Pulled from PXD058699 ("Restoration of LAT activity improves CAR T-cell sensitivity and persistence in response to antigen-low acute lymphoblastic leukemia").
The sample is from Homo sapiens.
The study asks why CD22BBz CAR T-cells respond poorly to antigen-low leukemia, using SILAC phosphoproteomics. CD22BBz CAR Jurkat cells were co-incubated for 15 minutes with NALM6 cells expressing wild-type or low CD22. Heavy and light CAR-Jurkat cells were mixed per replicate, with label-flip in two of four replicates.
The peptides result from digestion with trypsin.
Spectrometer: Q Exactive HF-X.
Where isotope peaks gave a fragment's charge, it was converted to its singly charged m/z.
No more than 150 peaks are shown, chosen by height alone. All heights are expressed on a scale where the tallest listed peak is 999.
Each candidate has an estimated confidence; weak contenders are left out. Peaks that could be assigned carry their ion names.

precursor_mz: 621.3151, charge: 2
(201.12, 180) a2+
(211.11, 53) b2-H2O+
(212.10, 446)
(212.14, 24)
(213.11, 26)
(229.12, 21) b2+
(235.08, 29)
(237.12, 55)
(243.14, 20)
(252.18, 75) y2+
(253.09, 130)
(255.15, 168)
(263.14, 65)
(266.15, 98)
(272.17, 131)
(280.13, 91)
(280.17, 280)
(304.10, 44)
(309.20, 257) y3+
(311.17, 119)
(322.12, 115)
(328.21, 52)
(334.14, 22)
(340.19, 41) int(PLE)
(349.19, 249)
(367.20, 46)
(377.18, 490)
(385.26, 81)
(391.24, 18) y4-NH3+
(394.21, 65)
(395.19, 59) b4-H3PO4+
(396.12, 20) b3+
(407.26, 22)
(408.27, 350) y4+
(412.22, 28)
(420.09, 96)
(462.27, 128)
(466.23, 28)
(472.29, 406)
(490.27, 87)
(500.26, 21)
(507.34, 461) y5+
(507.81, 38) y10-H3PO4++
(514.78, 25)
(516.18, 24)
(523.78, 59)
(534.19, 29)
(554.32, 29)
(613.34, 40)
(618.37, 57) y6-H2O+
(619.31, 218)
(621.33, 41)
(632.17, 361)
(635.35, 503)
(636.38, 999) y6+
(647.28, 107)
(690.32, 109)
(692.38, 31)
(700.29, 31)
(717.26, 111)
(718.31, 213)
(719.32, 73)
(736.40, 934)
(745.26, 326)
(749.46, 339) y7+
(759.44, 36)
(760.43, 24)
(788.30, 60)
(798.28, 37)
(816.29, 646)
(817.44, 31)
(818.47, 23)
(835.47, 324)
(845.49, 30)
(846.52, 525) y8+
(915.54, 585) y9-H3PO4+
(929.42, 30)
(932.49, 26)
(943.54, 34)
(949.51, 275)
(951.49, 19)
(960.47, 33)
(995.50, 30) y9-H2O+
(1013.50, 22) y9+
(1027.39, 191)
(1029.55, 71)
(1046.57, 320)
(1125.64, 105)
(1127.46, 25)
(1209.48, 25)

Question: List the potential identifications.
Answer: EVS[+79.9663]PLEVVGAR[+6.0201]
Estimated probability: 0.99